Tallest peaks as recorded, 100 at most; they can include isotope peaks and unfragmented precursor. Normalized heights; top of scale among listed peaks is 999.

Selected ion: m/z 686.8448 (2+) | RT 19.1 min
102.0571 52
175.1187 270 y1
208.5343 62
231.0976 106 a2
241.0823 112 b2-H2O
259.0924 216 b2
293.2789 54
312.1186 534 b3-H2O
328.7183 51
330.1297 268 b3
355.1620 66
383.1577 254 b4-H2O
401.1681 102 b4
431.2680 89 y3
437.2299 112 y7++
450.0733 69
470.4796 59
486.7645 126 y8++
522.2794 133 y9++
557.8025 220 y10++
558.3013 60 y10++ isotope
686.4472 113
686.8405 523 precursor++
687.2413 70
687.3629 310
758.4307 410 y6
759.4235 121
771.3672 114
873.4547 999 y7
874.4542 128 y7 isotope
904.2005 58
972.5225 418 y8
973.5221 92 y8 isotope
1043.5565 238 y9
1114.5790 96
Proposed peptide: EEAAVDAQQQKR
Reliability: very high, 99%
Other candidates: n/a
PTMs: none
Molecular formula: C55H93N19O22
Matched intensity: 81%
Bond coverage: 7 of 11
Protein's organism: Homo sapiens
Measured neutral mass: 1371.675 Da
Residues the ladder does not order: A7-Q9, Q10-K11

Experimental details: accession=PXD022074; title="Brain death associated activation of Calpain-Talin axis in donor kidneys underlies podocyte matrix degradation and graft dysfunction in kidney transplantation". Source organism: Homo sapiens. Conditions of this sample: run type: fraction series; material: kidney cortex biopsy, pooled; fraction: gel slice 03. Proteolytic enzyme: trypsin. What were the spectra measured on? Q Exactive HF.